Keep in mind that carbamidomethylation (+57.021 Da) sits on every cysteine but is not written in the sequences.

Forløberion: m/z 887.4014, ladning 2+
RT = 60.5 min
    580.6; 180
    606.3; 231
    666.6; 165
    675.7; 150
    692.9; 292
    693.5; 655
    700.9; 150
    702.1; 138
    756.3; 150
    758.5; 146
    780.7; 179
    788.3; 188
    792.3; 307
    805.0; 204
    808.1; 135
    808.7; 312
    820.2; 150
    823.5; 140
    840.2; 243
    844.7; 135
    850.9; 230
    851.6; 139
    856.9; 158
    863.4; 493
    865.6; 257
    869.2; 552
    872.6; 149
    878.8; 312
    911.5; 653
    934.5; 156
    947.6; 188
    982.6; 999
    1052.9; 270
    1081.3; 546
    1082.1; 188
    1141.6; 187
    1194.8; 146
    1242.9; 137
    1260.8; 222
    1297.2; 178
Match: YWDDLVAAFSENSEK 99%
Precursor mass error: -0.6 ppm
Explained intensity: 44%
Bonds covered: 4 of 14
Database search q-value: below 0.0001
Source protein: Metallocarboxypeptidase A-like protein like (HYQ45_002363, A0A8I2ZZA7)
Protein positions: 137-151
Protein's organism: Verticillium longisporum
Neutral mass: 1772.788 Da
Order taken from the database: Y1-V6, F9-S10, E11-K15
Peak annotations:
    580.6; 180 <?>
    606.3; 231 <y5>
    666.6; 165 <?>
    675.7; 150 <?>
    692.9; 292 <?>
    693.5; 655 <y6 or b5>
    700.9; 150 <?>
    702.1; 138 <?>
    756.3; 150 <?>
    758.5; 146 <?>
    780.7; 179 <?>
    788.3; 188 <?>
    792.3; 307 <b6>
    805.0; 204 <?>
    808.1; 135 <?>
    808.7; 312 <?>
    820.2; 150 <?>
    823.5; 140 <?>
    840.2; 243 <y7>
    844.7; 135 <?>
    850.9; 230 <?>
    851.6; 139 <?>
    856.9; 158 <?>
    863.4; 493 <b7>
    865.6; 257 <?>
    869.2; 552 <?>
    872.6; 149 <?>
    878.8; 312 <p-H2O++>
    911.5; 653 <y8>
    934.5; 156 <b8>
    947.6; 188 <?>
    982.6; 999 <y9>
    1052.9; 270 <?>
    1081.3; 546 <y10 or b9>
    1082.1; 188 <?>
    1141.6; 187 <?>
    1194.8; 146 <?>
    1242.9; 137 <?>
    1260.8; 222 <?>
    1297.2; 178 <?>

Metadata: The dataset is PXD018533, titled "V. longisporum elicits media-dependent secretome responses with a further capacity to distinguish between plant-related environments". The biological material was derived from Verticillium longisporum. Conditions of this sample: strain: Vl43; material: culture supernatant (exoproteome); medium: simulated xylem medium; time: 4 days in test medium after 4 days pre-culture. Digestion was done with trypsin. The instrument was LTQ Orbitrap Velos, and the fragmentation method was CID. Fragment masses are of low resolution, good to about 0.5 m/z.